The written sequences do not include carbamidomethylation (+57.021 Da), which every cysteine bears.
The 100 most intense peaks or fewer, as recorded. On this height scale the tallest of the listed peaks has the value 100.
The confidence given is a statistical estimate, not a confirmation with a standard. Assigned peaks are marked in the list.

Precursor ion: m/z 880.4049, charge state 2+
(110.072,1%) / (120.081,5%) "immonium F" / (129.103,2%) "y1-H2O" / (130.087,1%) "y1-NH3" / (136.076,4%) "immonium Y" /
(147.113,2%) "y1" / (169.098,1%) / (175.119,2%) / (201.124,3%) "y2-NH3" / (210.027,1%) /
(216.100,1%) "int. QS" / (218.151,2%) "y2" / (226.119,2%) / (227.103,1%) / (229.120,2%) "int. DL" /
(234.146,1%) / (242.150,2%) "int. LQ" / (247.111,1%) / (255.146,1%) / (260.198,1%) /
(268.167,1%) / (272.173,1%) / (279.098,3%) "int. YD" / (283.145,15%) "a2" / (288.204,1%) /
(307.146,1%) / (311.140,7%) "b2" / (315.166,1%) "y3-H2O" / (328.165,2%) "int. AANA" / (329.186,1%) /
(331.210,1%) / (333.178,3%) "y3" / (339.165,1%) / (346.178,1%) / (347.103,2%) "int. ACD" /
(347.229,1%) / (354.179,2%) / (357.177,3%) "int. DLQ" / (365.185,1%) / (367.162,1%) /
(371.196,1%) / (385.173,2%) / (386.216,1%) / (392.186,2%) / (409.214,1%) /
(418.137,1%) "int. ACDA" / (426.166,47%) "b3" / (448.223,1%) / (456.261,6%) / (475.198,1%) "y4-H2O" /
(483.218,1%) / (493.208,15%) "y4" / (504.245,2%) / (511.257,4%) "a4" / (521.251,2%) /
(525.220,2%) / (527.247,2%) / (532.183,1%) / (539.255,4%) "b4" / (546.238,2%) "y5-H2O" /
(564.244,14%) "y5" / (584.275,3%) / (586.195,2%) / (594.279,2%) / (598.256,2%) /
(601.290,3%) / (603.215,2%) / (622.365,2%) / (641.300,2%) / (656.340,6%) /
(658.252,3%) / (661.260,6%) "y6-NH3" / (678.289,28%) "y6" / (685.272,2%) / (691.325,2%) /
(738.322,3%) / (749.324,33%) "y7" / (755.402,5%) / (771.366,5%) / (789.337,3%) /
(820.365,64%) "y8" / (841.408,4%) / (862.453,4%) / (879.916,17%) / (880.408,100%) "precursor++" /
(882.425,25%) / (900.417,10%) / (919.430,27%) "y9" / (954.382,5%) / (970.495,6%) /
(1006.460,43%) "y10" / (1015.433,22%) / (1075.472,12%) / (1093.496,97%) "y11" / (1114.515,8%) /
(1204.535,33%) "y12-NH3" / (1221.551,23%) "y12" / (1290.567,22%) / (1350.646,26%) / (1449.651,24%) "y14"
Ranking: {"FYDLQSSVAANACDAK": "99%"}
Chemical formula: C75H114N20O27S | Theoretical neutral mass: 1758.7883 Da | Precursor mass error: +3.9 ppm | Explained intensity: 71% | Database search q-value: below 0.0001 | Protein match: ATP-binding cassette protein subfamily B member 1 (BN1205_074080, A0A0F7V2P0) | Observed mass: 1758.795 Da | Residues the ladder does not order: F1-Y2

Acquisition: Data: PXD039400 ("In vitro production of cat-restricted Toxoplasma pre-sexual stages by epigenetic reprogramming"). Organisms in this study: Homo sapiens and Toxoplasma gondii RH. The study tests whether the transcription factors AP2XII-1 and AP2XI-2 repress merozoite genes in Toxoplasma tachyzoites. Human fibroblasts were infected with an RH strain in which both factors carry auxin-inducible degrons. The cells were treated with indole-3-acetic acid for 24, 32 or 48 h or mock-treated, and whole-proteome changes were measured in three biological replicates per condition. Experimental condition: strain: RH AP2XII-1 mAID / AP2XI-2 mAID; material: infected human foreskin fibroblast cells; genotype: AP2XII-1 and AP2XI-2 conditional double knockdown (auxin-inducible degron); treatment: indole-3-acetic acid (AP2 depletion); time: 48 h; medium: DMEM with 10% fetal bovine serum. The protease here was trypsin. What were the spectra measured on? Q Exactive HF.